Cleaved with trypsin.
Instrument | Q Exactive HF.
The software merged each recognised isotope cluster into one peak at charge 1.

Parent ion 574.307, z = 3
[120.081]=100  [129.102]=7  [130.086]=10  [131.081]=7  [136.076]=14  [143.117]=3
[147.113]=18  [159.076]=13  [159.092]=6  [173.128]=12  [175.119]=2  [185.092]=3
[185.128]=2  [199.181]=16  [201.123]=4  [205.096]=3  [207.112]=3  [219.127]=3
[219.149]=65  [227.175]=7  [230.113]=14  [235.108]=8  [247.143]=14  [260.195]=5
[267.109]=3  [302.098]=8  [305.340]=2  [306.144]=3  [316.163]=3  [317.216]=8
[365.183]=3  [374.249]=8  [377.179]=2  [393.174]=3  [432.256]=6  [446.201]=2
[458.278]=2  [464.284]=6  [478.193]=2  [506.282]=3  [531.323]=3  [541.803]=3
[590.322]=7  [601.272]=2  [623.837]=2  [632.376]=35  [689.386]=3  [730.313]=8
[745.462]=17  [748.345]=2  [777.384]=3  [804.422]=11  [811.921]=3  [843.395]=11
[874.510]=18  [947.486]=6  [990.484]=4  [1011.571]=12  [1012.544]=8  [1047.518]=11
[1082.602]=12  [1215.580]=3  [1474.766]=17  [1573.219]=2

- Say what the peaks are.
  [(147.113, "y1"), (260.195, "y2"), (317.216, "y3"), (464.284, "y4"), (632.376, "y6"), (745.462, "y7"), (874.510, "y8"), (1011.571, "y9"), (506.282, "y9 2+"), (1082.602, "y10"), (541.803, "y10 2+"), (1474.766, "y14"), (247.143, "b2"), (129.102, "y1-H2O"), (130.086, "y1-NH3"), (316.163, "b3-H2O"), (219.149, "a2"), (131.081, "internal-SA-CO"), (159.076, "internal-SA"), (205.096, "internal-FG"), (207.112, "internal-FS-CO"), (230.113, "internal-SAA"), (235.108, "internal-FS"), (267.109, "internal-HE"), (306.144, "internal-FSA"), (377.179, "internal-FSAA"), (393.174, "internal-SAAY"), (120.081, "immonium F"), (136.076, "immonium Y")]

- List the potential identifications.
  VFSAAYAHELPAFGIK
Assignment confidence: 99%